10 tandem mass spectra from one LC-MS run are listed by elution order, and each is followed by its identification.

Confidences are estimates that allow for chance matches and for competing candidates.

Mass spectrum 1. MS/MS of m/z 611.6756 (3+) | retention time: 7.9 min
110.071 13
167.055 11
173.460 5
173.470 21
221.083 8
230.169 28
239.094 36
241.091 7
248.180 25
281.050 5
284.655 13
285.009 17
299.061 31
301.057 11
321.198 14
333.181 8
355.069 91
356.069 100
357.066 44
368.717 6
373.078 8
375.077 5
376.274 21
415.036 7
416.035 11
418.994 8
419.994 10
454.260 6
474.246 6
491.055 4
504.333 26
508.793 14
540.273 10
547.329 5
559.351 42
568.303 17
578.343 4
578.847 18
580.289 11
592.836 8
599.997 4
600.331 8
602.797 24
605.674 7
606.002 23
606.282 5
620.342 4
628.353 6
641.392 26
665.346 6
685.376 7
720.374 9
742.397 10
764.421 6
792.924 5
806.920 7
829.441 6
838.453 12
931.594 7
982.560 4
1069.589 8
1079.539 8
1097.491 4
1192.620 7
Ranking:
* [TMT6plex]-SHNPVSNNLHQK[TMT6plex], probability 99%
Peak identities:
mz,ion
376.274,y(1)
504.333,y(2)
641.392,y(3)
321.198,y(3)^2+
982.560,y(6)
1069.589,y(7)
454.260,b(2)
568.303,b(3)
284.655,b(3)^2+
333.181,b(4)^2+
764.421,b(5)
1079.539,b(8)
540.273,b(8)^2+
1192.620,b(9)
474.246,b(7)-18^2+
720.374,b(11)-18^2+
605.674,precursor-18^3+
606.002,precursor-17^3+
110.071,immonium H
230.169,intact tag

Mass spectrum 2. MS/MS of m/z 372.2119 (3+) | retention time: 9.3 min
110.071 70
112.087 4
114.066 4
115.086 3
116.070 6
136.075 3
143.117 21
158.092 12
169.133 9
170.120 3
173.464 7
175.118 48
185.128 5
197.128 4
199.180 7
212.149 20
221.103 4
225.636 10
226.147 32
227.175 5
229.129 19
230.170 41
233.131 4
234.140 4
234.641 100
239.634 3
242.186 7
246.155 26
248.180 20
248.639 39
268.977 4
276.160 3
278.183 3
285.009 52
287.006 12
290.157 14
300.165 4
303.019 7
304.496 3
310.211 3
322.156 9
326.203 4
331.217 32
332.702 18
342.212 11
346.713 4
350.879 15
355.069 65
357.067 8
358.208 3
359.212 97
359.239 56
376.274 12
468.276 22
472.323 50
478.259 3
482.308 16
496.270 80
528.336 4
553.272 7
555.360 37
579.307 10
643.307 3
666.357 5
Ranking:
* [TMT6plex]-EHM[Oxidation]LLAR, probability 99%
Peak identities:
mz,ion
175.118,y(1)
246.155,y(2)
359.239,y(3)
472.323,y(4)
359.212,b(1)
496.270,b(2)
248.639,b(2)^2+
643.307,b(3)
322.156,b(3)^2+
158.092,y(1)-17
229.129,y(2)-17
342.212,y(3)-17
555.360,y(5)-64
478.259,b(2)-18
239.634,b(2)-18^2+
579.307,b(3)-64
331.217,a(1)
468.276,a(2)
350.879,precursor-64^3+
185.128,int(LA)
199.180,int(LL-28)
227.175,int(LL)
110.071,immonium H
112.087,immonium R-17
230.170,intact tag

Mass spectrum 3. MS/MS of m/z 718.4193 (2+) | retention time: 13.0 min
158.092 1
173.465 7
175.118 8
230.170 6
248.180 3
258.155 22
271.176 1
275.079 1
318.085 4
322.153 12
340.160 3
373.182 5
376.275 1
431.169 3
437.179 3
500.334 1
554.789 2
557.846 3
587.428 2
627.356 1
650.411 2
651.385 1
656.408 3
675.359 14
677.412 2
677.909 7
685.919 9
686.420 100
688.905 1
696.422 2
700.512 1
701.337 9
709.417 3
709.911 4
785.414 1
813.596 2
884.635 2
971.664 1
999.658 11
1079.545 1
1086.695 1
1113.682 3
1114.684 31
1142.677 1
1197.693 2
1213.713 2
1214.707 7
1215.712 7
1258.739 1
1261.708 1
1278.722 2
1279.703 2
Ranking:
* [TMT6plex]-K[TMT6plex]LLADDM[Oxidation]R, probability 99%
Peak identities:
mz,ion
175.118,y(1)
322.153,y(2)
437.179,y(3)
587.428,b(1)
700.512,b(2)
813.596,b(3)
884.635,b(4)
999.658,b(5)
500.334,b(5)^2+
1114.684,b(6)
557.846,b(6)^2+
1261.708,b(7)
158.092,y(1)-17
258.155,y(2)-64
373.182,y(3)-64
785.414,y(7)-64
971.664,a(5)
1086.695,a(6)
686.420,precursor-64^2+
709.417,precursor-18^2+
709.911,precursor-17^2+
230.170,intact tag

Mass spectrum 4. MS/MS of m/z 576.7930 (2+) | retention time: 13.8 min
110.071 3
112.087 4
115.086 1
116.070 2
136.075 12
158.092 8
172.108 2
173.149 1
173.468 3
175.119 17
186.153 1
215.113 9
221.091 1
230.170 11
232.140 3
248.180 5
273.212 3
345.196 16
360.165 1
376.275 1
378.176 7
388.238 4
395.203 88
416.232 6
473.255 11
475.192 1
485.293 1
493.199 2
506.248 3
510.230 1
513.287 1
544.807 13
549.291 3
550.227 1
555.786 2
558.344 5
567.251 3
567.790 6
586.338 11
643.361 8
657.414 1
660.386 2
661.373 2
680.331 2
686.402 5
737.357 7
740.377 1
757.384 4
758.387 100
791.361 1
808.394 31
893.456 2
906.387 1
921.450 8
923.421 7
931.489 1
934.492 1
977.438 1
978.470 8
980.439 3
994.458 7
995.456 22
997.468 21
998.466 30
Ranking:
* [TMT6plex]-DAGLGDYGR, probability 99%
Peak identities:
mz,ion
175.119,y(1)
232.140,y(2)
395.203,y(3)
510.230,y(4)
567.251,y(5)
680.331,y(6)
737.357,y(7)
808.394,y(8)
345.196,b(1)
416.232,b(2)
473.255,b(3)
586.338,b(4)
643.361,b(5)
758.387,b(6)
921.450,b(7)
978.470,b(8)
158.092,y(1)-17
215.113,y(2)-17
378.176,y(3)-17
493.199,y(4)-17
550.227,y(5)-17
791.361,y(8)-17
740.377,b(6)-18
388.238,a(2)
558.344,a(4)
893.456,a(7)
567.790,precursor-18^2+
221.091,int(YG)
112.087,immonium R-17
136.075,immonium Y
230.170,intact tag

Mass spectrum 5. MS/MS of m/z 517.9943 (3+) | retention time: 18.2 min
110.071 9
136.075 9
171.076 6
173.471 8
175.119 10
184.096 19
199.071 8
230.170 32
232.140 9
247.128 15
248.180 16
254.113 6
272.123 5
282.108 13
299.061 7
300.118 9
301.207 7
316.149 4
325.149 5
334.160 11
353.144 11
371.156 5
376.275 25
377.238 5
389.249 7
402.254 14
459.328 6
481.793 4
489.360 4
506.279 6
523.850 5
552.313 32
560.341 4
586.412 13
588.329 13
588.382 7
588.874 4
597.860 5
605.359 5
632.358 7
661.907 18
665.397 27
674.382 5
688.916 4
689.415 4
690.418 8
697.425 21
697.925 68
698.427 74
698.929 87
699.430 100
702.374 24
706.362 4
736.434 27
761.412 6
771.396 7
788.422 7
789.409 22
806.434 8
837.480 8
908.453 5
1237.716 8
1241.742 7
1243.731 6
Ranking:
* [TMT6plex]-FEEAIK[TMT6plex]K[TMT6plex], probability 90%
Peak identities:
mz,ion
376.275,y(1)
459.328,y(4)^2+
523.850,y(5)^2+
377.238,b(1)
506.279,b(2)
706.362,b(4)
230.170,intact tag

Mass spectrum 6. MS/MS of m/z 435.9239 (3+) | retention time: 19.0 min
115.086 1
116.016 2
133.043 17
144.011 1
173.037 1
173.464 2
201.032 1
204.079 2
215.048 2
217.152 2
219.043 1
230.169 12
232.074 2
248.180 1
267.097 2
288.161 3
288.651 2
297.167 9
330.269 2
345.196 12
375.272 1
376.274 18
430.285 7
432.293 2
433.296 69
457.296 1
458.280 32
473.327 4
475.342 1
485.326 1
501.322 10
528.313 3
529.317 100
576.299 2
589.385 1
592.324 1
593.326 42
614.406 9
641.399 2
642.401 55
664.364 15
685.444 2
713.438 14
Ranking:
* [TMT6plex]-DLALAC[Carbamidomethyl]GK[TMT6plex], probability 99%
Peak identities:
mz,ion
376.274,y(1)
433.296,y(2)
217.152,y(2)^2+
593.326,y(3)
297.167,y(3)^2+
664.364,y(4)
345.196,b(1)
458.280,b(2)
529.317,b(3)
642.401,b(4)
713.438,b(5)
576.299,y(3)-17
288.651,y(3)-17^2+
430.285,a(2)
501.322,a(3)
614.406,a(4)
685.444,a(5)
204.079,int(AC[Carbamidomethyl]-28)
232.074,int(AC[Carbamidomethyl])
133.043,immonium C(cam)
230.169,intact tag

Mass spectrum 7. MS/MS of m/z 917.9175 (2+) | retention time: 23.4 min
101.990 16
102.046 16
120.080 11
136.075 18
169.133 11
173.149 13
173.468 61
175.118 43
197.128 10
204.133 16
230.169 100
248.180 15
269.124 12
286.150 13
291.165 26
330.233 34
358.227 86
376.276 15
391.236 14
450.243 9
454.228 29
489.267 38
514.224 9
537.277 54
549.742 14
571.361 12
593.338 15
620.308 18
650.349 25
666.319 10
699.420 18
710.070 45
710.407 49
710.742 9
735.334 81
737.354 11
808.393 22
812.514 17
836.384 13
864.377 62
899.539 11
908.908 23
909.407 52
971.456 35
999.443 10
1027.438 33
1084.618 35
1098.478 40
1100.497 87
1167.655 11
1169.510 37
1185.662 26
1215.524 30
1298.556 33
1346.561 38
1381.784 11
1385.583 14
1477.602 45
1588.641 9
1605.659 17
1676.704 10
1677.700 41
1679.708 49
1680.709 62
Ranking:
* [TMT6plex]-QMMDEYAAESFQR, probability 99%
Peak identities:
mz,ion
175.118,y(1)
450.243,y(3)
537.277,y(4)
666.319,y(5)
737.354,y(6)
808.393,y(7)
971.456,y(8)
1100.497,y(9)
1215.524,y(10)
1346.561,y(11)
1477.602,y(12)
358.227,b(1)
489.267,b(2)
620.308,b(3)
735.334,b(4)
864.377,b(5)
1027.438,b(6)
1098.478,b(7)
1169.510,b(8)
1298.556,b(9)
1385.583,b(10)
286.150,y(2)-17
330.233,a(1)
836.384,a(5)
999.443,a(6)
908.908,precursor-18^2+
909.407,precursor-17^2+
120.080,immonium F
136.075,immonium Y
230.169,intact tag

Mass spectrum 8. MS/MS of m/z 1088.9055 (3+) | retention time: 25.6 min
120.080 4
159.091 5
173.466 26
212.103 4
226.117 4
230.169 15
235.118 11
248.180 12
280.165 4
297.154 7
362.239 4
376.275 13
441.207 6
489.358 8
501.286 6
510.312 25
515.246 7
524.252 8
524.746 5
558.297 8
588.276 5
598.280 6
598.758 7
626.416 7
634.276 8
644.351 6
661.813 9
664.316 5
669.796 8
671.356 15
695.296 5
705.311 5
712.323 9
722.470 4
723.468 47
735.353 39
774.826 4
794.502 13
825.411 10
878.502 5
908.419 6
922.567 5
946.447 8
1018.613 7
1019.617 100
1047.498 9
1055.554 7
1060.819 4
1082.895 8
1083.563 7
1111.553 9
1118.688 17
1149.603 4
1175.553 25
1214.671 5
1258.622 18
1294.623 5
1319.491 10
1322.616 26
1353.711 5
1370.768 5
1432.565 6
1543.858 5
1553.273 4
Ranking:
* [TMT6plex]-M[Oxidation]GETAPNTQFPSLNADNIVPQAPHIK[TMT6plex], probability 99%
Peak identities:
mz,ion
376.275,y(1)
489.358,y(2)
626.416,y(3)
723.468,y(4)
362.239,y(4)^2+
794.502,y(5)
922.567,y(6)
1019.617,y(7)
510.312,y(7)^2+
1118.688,y(8)
664.316,b(4)
735.353,b(5)
946.447,b(7)
1047.498,b(8)
1175.553,b(9)
1322.616,b(10)
671.356,b(5)-64
1111.553,b(9)-64
1258.622,b(10)-64
1294.623,a(10)
1082.895,precursor-18^3+
212.103,int(PN)
226.117,int(PQ)
235.118,int(PH)
297.154,int(PQA)
441.207,int(PNTQ)
588.276,int(PNTQF)
598.280,int(PSLNAD)
644.351,int(PQAPHI)
120.080,immonium F
230.169,intact tag

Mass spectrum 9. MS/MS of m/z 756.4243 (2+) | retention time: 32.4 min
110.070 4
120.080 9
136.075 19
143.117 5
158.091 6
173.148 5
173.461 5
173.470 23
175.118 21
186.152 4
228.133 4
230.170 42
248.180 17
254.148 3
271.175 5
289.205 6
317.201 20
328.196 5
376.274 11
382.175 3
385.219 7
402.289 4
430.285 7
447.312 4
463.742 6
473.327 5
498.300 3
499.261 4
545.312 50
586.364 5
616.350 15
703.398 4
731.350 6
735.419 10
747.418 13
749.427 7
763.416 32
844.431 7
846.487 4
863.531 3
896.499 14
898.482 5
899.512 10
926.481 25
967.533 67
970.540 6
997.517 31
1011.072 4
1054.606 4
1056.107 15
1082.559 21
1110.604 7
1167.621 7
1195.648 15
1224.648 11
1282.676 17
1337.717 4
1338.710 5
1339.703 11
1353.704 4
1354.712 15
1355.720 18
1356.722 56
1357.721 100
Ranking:
* [TMT6plex]-SLDAFYALGGLR, probability 99%
Peak identities:
mz,ion
175.118,y(1)
586.364,y(6)
749.427,y(7)
896.499,y(8)
967.533,y(9)
1082.559,y(10)
1195.648,y(11)
317.201,b(1)
430.285,b(2)
545.312,b(3)
616.350,b(4)
763.416,b(5)
926.481,b(6)
997.517,b(7)
1110.604,b(8)
1167.621,b(9)
1224.648,b(10)
1337.717,b(11)
158.091,y(1)-17
271.175,y(2)-17
328.196,y(3)-17
385.219,y(4)-17
498.300,y(5)-17
289.205,a(1)
402.289,a(2)
735.419,a(5)
898.482,a(6)
747.418,precursor-18^2+
228.133,int(LGG)
382.175,int(AFY)
120.080,immonium F
136.075,immonium Y
230.170,intact tag
1338.710,b(11) isotope

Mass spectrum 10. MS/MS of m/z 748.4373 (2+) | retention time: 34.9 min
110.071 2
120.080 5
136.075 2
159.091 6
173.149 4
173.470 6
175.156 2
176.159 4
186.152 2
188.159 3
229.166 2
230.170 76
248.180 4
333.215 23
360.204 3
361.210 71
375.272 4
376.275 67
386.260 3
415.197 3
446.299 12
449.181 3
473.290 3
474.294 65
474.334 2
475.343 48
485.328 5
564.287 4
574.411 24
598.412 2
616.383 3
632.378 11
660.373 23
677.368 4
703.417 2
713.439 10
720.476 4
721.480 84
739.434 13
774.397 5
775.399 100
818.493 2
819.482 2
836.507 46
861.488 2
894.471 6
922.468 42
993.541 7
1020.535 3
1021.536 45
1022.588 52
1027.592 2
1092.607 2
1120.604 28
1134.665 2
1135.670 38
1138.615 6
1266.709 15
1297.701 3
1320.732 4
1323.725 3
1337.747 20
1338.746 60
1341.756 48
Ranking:
* [TMT6plex]-MLWDFVVK[TMT6plex], probability 99%
Peak identities:
mz,ion
376.275,y(1)
475.343,y(2)
574.411,y(3)
721.480,y(4)
836.507,y(5)
1022.588,y(6)
1135.670,y(7)
361.210,b(1)
474.294,b(2)
660.373,b(3)
775.399,b(4)
922.468,b(5)
1021.536,b(6)
1120.604,b(7)
818.493,y(5)-18
819.482,y(5)-17
333.215,a(1)
446.299,a(2)
632.378,a(3)
894.471,a(5)
993.541,a(6)
1092.607,a(7)
739.434,precursor-18^2+
415.197,int(LWD)
449.181,int(WDF)
120.080,immonium F
159.091,immonium W
230.170,intact tag
Likely interfering peptide: [TMT6plex]-GVVLDLSNWLNDHPGGPQALINFAGR (4+, m/z 748.15): b(2) 386.260, b(3) 485.328, y(5) 564.287, b(4) 598.412, y(6) 677.368, b(5) 713.439, y(8) 861.488, b(8) 1027.592, y(13) 1297.701

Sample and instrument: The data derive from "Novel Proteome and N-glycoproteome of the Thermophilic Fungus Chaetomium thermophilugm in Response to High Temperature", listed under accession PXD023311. Species: Thermochaetoides thermophila. Recorded for this sample: strain: CGMCC 3.17990; material: mycelium; medium: CCM medium; time: 3 days growth; temperature: 30, 50 and 55 °C mixed in one TMT set; fraction: 7. The digesting enzyme was trypsin. The measurements used Q Exactive Plus as the mass spectrometer and HCD for fragmentation.